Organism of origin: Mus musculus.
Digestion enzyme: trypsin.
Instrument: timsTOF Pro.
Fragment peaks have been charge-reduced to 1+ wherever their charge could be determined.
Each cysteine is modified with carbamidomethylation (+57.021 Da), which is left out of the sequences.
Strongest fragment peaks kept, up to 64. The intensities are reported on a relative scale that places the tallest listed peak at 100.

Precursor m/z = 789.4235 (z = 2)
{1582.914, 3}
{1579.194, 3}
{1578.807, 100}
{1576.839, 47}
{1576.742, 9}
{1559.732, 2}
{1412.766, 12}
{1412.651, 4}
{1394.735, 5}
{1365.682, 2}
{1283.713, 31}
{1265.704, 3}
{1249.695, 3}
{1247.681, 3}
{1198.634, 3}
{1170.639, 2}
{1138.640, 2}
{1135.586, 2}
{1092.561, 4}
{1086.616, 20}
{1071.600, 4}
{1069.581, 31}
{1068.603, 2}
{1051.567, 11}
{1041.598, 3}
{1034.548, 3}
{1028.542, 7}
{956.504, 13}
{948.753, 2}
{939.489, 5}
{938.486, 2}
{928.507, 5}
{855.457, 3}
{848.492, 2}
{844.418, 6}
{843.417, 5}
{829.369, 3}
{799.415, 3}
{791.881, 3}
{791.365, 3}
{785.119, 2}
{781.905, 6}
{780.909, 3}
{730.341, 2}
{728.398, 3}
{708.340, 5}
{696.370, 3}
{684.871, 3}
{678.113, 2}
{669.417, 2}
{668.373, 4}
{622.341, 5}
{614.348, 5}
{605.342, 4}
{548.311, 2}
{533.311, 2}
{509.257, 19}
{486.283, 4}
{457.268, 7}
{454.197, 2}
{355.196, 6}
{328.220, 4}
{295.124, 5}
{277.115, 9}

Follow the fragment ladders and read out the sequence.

A neutral mass of 1576.832 Da follows from the precursor at m/z 789.4235 with charge 2+.

y series, C-terminal end first, starting from the mass of water plus a proton (19.018):
y2 295.124: +276.106 = a mass that would fit E + F
y? 509.257: +214.133 = a mass that would fit L/I + T
y? 622.341: +113.084 = L/I
y? 1092.561: +470.220 = a gap of unknown composition
How far from the last y ion to MH+? 485.28 = a gap of unknown composition

b series from the N-terminal end, starting value H+ (1.007):
b? 486.283: +485.276 = a gap of unknown composition
b? 614.348: +128.065 = Q
b? 728.398: +114.050 = N
b? 843.417: +115.019 = D
b? 956.504: +113.087 = L/I
b? 1069.581: +113.077 = L/I
b? 1283.713: +214.132 = a mass that would fit L/I + T
b? 1412.766: +129.053 = E
Delta mass, final b ion to full peptide (MH+ minus water): 147.06 = F

Result: <gap 485.276>QNDLL<gap 214.132>EF, incomplete where a mass is shown. Any L could be I.

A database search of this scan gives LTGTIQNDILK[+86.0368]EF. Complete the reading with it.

LTGTI accounts for the 485.276 gap (calc. 485.285).
K[+86.0368] accounts for the 214.132 gap (calc. 214.132).
Whole peptide: calculated 1576.835 Da, measured 1576.832.

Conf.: 90%
Peak labels:
mz,ion
295.124,y2 +EF
509.257,y3 +K[+86.0368]
622.341,y4 +L
1092.561,y8
486.283,b5
614.348,b6 +Q
728.398,b7 +N
843.417,b8 +D
956.504,b9 +I
1069.581,b10 +L
1283.713,b11 +K[+86.0368]
1412.766,b12 +E
277.115,y2-H2O
355.196,b4-H2O
938.486,b9-H2O
939.489,b9-NH3
1051.567,b10-H2O
1265.704,b11-H2O
1394.735,b12-H2O
928.507,a9
780.909,parent-NH3 2+